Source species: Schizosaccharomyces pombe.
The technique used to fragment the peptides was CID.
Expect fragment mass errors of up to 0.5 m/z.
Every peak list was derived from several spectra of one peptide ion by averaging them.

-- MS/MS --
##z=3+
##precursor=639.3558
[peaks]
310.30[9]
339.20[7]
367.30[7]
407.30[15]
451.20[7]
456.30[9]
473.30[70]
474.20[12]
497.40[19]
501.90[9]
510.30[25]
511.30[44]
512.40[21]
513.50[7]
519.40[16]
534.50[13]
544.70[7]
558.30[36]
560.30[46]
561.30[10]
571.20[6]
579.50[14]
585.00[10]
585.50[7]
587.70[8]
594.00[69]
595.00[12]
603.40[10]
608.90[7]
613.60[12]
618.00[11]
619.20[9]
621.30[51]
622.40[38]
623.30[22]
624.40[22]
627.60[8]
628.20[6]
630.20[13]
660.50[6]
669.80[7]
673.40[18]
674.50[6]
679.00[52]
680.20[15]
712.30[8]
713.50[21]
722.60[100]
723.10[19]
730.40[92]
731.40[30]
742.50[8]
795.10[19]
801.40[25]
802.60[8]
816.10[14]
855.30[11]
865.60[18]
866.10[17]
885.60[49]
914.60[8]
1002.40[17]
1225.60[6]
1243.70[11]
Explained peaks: y2 (310.30), y3 (473.30), y4 (560.30), y5 (673.40), y6 (730.40), y7 (801.40), y8 (914.60), y16^2 (816.10), y17^2 (865.60), b5 (456.30), b9 (742.50), b11^2 (501.90), b12^2 (558.30), b13^2 (594.00), b14 (1243.70), b15^2 (679.00), b16^2 (722.60), b18^2 (885.60), y6-H2O (712.30), b13-H2O^2 (585.00), b14-H2O^2 (613.60), b17-H2O^2 (795.10), y3 iso1 (474.20), y4 iso1 (561.30), y5 iso1 (674.50), y6 iso1 (731.40), y7 iso1 (802.60)
Likeliest peptide: VSVGLGSAALFLAGLSYYK (prob. 0.99)
Formula: C91H142N20O25
Calculated monoisotopic mass: 1915.0455 Da
Explained intensity: 58%
Backbone bonds with an ion: 12 of 18
Protein match: UPF0744 protein C106.03 (SPBC106.03, Q9URV8)
Protein's organism: Schizosaccharomyces pombe